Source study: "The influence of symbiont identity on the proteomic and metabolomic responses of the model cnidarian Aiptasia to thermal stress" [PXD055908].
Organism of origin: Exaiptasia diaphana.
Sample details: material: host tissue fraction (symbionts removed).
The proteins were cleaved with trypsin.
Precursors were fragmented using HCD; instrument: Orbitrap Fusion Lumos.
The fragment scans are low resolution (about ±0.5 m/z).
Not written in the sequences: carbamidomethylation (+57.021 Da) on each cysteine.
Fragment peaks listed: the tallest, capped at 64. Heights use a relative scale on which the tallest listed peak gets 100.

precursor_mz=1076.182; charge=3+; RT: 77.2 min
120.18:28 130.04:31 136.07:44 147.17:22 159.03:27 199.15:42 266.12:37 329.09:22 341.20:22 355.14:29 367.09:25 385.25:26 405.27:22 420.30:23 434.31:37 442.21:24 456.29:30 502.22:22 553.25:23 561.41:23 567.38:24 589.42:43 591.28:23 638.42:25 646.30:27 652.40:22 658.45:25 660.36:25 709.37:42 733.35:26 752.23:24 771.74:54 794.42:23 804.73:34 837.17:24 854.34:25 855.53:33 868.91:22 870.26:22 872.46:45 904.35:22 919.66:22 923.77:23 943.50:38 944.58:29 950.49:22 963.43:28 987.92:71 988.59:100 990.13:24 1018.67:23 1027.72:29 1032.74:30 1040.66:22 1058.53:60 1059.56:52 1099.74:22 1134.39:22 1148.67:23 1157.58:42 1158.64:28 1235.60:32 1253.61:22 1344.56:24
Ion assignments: 147.17 y1 | 420.30 y4 | 567.38 y5 | 638.42 y6 | 709.37 y7 | 872.46 y8 | 943.50 y9 | 1058.53 y10 | 1157.58 y11 | 855.53 y16++ | 987.92 y19++ | 854.34 y8-H2O | 646.30 b7-H2O | 1235.60 b12-NH3 | 120.18 F immonium | 136.07 Y immonium | 159.03 W immonium | 944.58 y9 iso1 | 1158.64 y11 iso1
Top hit: ATYGLASPQEFSPPAPAPTWVDAYAAFDASK (0.90)
Formula: C150H212N34O46
Calculated monoisotopic mass: 3225.5295 Da
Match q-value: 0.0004
Neutral mass: 3225.524 Da
Order not shown by the fragments: A1-S12, P13-A15, P16-W20, D28-S30